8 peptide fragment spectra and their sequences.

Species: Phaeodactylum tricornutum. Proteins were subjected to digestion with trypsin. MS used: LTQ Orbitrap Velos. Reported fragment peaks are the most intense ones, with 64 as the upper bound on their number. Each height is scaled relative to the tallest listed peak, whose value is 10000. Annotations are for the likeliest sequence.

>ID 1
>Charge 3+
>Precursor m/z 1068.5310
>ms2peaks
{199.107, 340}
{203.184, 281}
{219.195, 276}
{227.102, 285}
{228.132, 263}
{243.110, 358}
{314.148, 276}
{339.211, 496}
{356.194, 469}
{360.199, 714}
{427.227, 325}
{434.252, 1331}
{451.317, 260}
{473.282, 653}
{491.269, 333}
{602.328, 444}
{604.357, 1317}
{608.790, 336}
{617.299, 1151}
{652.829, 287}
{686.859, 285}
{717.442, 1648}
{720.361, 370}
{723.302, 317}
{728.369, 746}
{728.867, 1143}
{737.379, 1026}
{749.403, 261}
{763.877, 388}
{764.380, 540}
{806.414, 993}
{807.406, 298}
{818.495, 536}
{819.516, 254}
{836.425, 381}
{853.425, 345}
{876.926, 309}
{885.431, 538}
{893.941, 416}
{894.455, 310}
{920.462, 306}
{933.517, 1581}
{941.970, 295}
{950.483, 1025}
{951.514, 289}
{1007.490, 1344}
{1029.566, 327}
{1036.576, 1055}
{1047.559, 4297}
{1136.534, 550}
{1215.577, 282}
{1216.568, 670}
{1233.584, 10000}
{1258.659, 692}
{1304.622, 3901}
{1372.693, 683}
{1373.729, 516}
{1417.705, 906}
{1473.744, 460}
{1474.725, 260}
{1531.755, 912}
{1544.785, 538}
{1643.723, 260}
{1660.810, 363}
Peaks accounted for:
| m/z | ion |
|---|---|
| 360.20 | y3 |
| 473.28 | y4 |
| 602.33 | y5 |
| 749.40 | y6 |
| 806.41 | y7 |
| 920.46 | y8 |
| 1007.49 | y9 |
| 1136.53 | y10 |
| 1233.58 | y11 |
| 617.30 | y11 2+ |
| 1304.62 | y12 |
| 1417.71 | y13 |
| 1531.76 | y14 |
| 434.25 | b1 |
| 491.27 | b2 |
| 604.36 | b3 |
| 717.44 | b4 |
| 818.50 | b5 |
| 933.52 | b6 |
| 1047.56 | b7 |
| 1258.66 | b9 |
| 1372.69 | b10 |
| 1473.74 | b11 |
| 1544.79 | b12 |
| 1215.58 | y11-H2O |
| 1216.57 | y11-NH3 |
| 608.79 | y11-NH3 2+ |
| 199.11 | internal PE-CO |
| 227.10 | internal PE |
| 228.13 | internal NL |
| 243.11 | internal QN |
| 314.15 | internal AQN |
| 356.19 | internal QNL |
| 427.23 | internal AQNL |
Plausible peptides:
1. [iTRAQ8plex]-EGLLTDNPNNTAQNLAPESNGFELANR [0.99]
Formula: C128[13C]7H215N40[15N]O49 | Bonds covered: 23 of 26 | Protein match: Uncharacterized protein (PHATRDRAFT_49264, B7GA13) | Residues: 450-476

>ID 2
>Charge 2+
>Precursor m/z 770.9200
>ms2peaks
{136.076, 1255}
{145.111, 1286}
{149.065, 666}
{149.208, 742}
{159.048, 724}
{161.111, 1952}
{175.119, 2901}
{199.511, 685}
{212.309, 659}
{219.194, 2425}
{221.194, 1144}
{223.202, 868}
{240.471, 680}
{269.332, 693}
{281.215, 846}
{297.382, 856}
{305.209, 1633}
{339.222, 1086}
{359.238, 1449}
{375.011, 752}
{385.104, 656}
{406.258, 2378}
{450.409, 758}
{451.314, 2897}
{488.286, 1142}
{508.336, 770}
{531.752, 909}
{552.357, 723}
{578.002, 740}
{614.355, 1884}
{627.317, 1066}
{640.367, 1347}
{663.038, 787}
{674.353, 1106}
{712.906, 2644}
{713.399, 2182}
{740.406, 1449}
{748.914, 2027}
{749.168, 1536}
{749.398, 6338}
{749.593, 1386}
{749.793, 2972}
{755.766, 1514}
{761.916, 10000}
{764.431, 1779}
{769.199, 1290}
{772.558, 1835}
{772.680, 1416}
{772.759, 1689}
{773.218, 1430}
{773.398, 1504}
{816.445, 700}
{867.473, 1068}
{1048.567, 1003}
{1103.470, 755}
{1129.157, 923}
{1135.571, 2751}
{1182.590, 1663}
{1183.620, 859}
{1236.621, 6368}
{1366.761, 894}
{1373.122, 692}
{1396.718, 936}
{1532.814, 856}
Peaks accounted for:
| m/z | ion |
|---|---|
| 175.12 | y1 |
| 359.24 | y3 |
| 488.29 | y4 |
| 674.35 | y6 |
| 1135.57 | y10 |
| 406.26 | b1 |
| 640.37 | b3 |
| 867.47 | b5 |
| 1182.59 | b8 |
| 1236.62 | b9-NH3 |
| 761.92 | precursor-H2O 2+ |
| 305.21 | intact tag |
Plausible peptides:
1. [iTRAQ8plex]-TSFQVGEEAIR [0.98]
Formula: C60[13C]7H109N18[15N]O22 | Bonds covered: 6 of 10 | Protein match: Inositol polyphosphate-related phosphatase domain-containing protein (PTTT1_LOCUS26872, A0A8J9X373) | Residues: 174-184

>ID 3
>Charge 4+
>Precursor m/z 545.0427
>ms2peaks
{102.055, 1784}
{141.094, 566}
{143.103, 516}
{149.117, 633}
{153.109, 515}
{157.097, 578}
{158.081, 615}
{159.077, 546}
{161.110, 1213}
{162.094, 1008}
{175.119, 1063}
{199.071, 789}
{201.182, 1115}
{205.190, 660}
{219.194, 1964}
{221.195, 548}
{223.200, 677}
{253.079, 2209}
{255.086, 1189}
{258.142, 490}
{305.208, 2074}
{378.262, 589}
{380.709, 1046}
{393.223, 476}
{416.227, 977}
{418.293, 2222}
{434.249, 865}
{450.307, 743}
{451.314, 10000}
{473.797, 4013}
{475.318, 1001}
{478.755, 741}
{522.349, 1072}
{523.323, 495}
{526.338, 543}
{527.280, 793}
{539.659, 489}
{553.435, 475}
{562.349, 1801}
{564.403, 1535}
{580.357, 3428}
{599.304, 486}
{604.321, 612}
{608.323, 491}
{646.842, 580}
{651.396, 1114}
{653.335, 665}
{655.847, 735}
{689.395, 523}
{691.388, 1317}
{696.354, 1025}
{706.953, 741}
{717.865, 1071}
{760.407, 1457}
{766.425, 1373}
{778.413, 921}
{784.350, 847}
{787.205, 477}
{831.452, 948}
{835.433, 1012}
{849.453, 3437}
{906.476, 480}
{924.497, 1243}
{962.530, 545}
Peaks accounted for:
| m/z | ion |
|---|---|
| 451.31 | y1 |
| 580.36 | y2 |
| 651.40 | y3 |
| 766.43 | y4 |
| 924.50 | y6 |
| 608.32 | y9 2+ |
| 418.29 | b1 |
| 475.32 | b2 |
| 562.35 | b3 |
| 691.39 | b4 |
| 778.41 | b5 |
| 849.45 | b6 |
| 962.53 | b7 |
| 906.48 | y6-H2O |
| 527.28 | y7-H2O 2+ |
| 599.30 | y9-H2O 2+ |
| 655.85 | y10-H2O 2+ |
| 760.41 | b5-H2O |
| 831.45 | b6-H2O |
| 159.08 | internal SA |
| 258.14 | internal LGS |
| 102.06 | imm(E) |
| 305.21 | intact tag |
Plausible peptides:
1. [iTRAQ8plex]-IGSESALGSFGTDAEK[iTRAQ8plex] [0.99]
Formula: C80[13C]14H153N23[15N]2O33 | Bonds covered: 12 of 15 | Protein match: Heat shock protein Hsp70 (HSP70F, B7GE61) | Residues: 638-653

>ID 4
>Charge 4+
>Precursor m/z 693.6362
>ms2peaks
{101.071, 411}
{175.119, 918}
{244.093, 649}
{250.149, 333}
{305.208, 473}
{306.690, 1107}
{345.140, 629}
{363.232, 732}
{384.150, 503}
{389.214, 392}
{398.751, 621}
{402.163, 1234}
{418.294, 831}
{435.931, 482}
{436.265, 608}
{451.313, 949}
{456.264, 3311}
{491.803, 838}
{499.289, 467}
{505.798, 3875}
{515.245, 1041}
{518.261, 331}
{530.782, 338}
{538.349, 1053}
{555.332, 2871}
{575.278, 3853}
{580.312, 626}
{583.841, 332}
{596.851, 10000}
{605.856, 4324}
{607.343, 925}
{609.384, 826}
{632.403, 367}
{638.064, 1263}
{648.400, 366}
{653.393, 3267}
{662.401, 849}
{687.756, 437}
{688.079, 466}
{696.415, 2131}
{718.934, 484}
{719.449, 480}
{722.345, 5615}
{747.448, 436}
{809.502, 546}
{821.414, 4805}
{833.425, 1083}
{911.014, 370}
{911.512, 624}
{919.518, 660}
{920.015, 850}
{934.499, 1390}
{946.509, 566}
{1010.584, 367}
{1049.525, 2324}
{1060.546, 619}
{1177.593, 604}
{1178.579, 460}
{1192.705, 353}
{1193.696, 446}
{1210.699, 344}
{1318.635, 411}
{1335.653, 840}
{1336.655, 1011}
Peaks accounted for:
| m/z | ion |
|---|---|
| 175.12 | y1 |
| 389.21 | y3 |
| 518.26 | y4 |
| 575.28 | y5 |
| 722.35 | y6 |
| 821.41 | y7 |
| 934.50 | y8 |
| 1049.53 | y9 |
| 1177.59 | y10 |
| 1335.65 | y12 |
| 499.29 | b2 |
| 250.15 | b2 2+ |
| 306.69 | b3 2+ |
| 363.23 | b4 2+ |
| 398.75 | b5 2+ |
| 911.51 | b6 |
| 456.26 | b6 2+ |
| 1010.58 | b7 |
| 505.80 | b7 2+ |
| 555.33 | b8 2+ |
| 1210.70 | b9 |
| 605.86 | b9 2+ |
| 662.40 | b10 2+ |
| 718.93 | b11 2+ |
| 747.45 | b12 2+ |
| 919.52 | b15 2+ |
| 1318.64 | y12-NH3 |
| 1192.71 | b9-H2O |
| 596.85 | b9-H2O 2+ |
| 653.39 | b10-H2O 2+ |
| 911.01 | b15-NH3 2+ |
| 244.09 | internal QD |
| 345.14 | internal TQD |
| 402.16 | internal GTQD |
| 101.07 | imm(Q) |
| 920.02 | b15 2+ isotope |
| 1336.66 | y12 isotope |
Plausible peptides:
1. [iTRAQ8plex]-GHLIADVVTIIGTQDIVFGEVDR [0.99]
Formula: C117[13C]7H203N32[15N]O38 | Bonds covered: 20 of 22 | Protein match: NADH dehydrogenase subunit 7 (nad7, F1DGM8) | Residues: 376-398

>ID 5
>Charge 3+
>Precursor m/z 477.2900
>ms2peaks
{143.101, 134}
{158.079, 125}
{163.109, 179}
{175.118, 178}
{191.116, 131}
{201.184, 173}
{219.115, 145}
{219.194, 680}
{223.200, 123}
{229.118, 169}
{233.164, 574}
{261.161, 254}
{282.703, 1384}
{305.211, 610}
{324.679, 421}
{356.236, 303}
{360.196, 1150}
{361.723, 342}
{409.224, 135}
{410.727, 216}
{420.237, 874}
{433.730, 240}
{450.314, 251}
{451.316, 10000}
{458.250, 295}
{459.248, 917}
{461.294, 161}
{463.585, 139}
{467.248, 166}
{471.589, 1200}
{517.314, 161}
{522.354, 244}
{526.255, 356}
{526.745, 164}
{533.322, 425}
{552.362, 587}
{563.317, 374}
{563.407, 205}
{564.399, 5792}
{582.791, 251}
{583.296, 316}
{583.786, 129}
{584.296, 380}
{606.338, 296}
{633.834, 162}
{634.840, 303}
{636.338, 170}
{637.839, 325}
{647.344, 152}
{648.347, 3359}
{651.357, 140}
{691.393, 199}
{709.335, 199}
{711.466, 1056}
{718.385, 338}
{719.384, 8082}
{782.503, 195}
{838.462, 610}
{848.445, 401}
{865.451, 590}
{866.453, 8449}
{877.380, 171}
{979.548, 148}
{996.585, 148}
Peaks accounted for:
| m/z | ion |
|---|---|
| 451.32 | y1 |
| 564.40 | y2 |
| 282.70 | y2 2+ |
| 711.47 | y3 |
| 356.24 | y3 2+ |
| 782.50 | y4 |
| 420.24 | b1 |
| 533.32 | b2 |
| 648.35 | b3 |
| 719.38 | b4 |
| 866.45 | b5 |
| 848.45 | b5-H2O |
| 691.39 | a4 |
| 838.46 | a5 |
| 229.12 | internal LD |
| 305.21 | intact tag |
Plausible peptides:
1. [iTRAQ8plex]-DLDAFIK[iTRAQ8plex] [0.99]
Formula: C52[13C]14H108N14[15N]2O18 | Bonds covered: 6 of 6

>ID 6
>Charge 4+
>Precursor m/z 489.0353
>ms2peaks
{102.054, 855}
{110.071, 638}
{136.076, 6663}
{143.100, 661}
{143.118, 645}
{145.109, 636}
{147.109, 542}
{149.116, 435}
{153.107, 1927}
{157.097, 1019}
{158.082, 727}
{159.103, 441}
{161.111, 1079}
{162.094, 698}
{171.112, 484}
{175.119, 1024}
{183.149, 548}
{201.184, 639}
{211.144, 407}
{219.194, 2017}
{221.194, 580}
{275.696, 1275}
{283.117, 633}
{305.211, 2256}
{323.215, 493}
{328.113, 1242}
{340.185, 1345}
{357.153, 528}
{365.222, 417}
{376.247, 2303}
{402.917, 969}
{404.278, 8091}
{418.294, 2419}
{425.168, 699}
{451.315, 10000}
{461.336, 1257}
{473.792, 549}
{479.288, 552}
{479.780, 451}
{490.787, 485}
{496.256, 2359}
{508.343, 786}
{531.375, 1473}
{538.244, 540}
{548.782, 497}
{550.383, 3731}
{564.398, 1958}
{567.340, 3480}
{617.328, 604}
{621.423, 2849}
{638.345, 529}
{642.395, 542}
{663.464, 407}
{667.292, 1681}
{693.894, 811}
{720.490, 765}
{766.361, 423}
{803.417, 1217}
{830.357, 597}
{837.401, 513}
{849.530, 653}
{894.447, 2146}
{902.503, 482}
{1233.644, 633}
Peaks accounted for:
| m/z | ion |
|---|---|
| 451.32 | y1 |
| 550.38 | y2 |
| 275.70 | y2 2+ |
| 621.42 | y3 |
| 720.49 | y4 |
| 849.53 | y5 |
| 693.89 | y10 2+ |
| 404.28 | b1 |
| 567.34 | b2 |
| 894.45 | b5 |
| 1233.64 | b8 |
| 143.12 | internal VA-CO |
| 171.11 | internal VA |
| 183.15 | internal PI-CO |
| 211.14 | internal PI |
| 328.11 | internal PDD |
| 340.19 | internal PIE |
| 425.17 | internal PDDP |
| 667.29 | internal PDDPIE |
| 102.05 | imm(E) |
| 136.08 | imm(Y) |
| 305.21 | intact tag |
Plausible peptides:
1. [iTRAQ8plex]-VYPDDPIEVAVK[iTRAQ8plex] [0.99]
Formula: C76[13C]14H145N19[15N]2O26 | Bonds covered: 8 of 11 | Protein match: Uncharacterized protein (PHATRDRAFT_41522, B7GEF9) | Residues: 138-149

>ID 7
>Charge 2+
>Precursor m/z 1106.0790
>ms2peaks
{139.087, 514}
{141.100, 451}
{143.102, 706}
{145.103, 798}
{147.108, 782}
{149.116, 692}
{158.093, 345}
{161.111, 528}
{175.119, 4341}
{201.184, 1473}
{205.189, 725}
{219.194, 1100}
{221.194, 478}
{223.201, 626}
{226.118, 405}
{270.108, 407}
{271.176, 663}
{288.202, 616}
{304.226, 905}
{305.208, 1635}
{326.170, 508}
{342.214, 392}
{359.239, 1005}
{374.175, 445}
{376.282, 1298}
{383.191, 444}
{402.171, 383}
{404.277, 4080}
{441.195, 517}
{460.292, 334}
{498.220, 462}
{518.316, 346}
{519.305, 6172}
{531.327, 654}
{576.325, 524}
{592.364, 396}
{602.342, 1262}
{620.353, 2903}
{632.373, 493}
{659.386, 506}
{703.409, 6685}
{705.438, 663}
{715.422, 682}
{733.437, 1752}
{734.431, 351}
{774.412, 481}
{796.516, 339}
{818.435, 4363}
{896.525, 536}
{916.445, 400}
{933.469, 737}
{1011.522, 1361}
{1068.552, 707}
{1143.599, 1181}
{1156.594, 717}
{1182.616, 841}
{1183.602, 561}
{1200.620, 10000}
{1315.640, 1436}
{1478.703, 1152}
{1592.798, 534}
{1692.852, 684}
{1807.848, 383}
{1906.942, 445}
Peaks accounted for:
| m/z | ion |
|---|---|
| 175.12 | y1 |
| 288.20 | y2 |
| 359.24 | y3 |
| 460.29 | y4 |
| 531.33 | y5 |
| 632.37 | y6 |
| 703.41 | y7 |
| 818.44 | y8 |
| 933.47 | y9 |
| 1143.60 | y11 |
| 1200.62 | y12 |
| 1315.64 | y13 |
| 1478.70 | y14 |
| 1692.85 | y16 |
| 1807.85 | y17 |
| 404.28 | b1 |
| 519.31 | b2 |
| 620.35 | b3 |
| 733.44 | b4 |
| 1011.52 | b6 |
| 1068.55 | b7 |
| 158.09 | y1-NH3 |
| 271.18 | y2-NH3 |
| 342.21 | y3-NH3 |
| 916.45 | y9-NH3 |
| 1182.62 | y12-H2O |
| 1183.60 | y12-NH3 |
| 602.34 | b3-H2O |
| 715.42 | b4-H2O |
| 376.28 | a1 |
| 592.36 | a3 |
| 270.11 | internal DGP |
| 326.17 | internal PLD |
| 383.19 | internal DGPL |
| 441.20 | internal PLDD |
Plausible peptides:
1. [iTRAQ8plex]-VDTLYDGPLDDATATAIR [0.99]
Formula: C89[13C]7H155N24[15N]O34 | Bonds covered: 16 of 17 | Protein match: Tr-type G domain-containing protein (PTTT1_LOCUS10886, A0A8J9X1A3) | Residues: 258-275

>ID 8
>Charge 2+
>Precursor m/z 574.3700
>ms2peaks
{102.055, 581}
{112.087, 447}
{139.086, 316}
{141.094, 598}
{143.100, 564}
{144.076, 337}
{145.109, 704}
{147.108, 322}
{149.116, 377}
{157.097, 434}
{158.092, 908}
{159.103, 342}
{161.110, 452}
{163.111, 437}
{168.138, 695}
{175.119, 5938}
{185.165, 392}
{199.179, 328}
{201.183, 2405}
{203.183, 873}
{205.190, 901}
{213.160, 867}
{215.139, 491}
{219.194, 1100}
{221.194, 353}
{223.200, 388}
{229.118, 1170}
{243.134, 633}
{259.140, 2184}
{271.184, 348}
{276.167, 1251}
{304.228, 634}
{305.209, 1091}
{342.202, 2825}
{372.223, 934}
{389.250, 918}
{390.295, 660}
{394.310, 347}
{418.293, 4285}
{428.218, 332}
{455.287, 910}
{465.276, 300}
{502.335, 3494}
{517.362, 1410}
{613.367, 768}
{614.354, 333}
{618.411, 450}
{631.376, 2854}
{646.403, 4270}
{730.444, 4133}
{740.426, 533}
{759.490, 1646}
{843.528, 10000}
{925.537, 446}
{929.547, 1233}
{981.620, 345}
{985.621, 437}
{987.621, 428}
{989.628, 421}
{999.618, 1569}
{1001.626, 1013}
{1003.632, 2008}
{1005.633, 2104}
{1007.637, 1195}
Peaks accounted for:
| m/z | ion |
|---|---|
| 175.12 | y1 |
| 276.17 | y2 |
| 389.25 | y3 |
| 502.34 | y4 |
| 631.38 | y5 |
| 730.44 | y6 |
| 418.29 | b1 |
| 517.36 | b2 |
| 646.40 | b3 |
| 759.49 | b4 |
| 158.09 | y1-NH3 |
| 259.14 | y2-NH3 |
| 372.22 | y3-NH3 |
| 613.37 | y5-H2O |
| 614.35 | y5-NH3 |
| 390.30 | a1 |
| 618.41 | a3 |
| 215.14 | internal LT |
| 229.12 | internal VE |
| 243.13 | internal EL |
| 342.20 | internal VEL |
| 455.29 | internal VELL |
| 102.06 | imm(E) |
| 112.09 | imm(R-NH3) |
Plausible peptides:
1. [iTRAQ8plex]-LVELLTR [0.99]
Formula: C45[13C]7H94N13[15N]O14 | Bonds covered: 6 of 6 | Protein match: PCI domain-containing protein (PHATRDRAFT_522, B7G7V4) | Residues: 305-311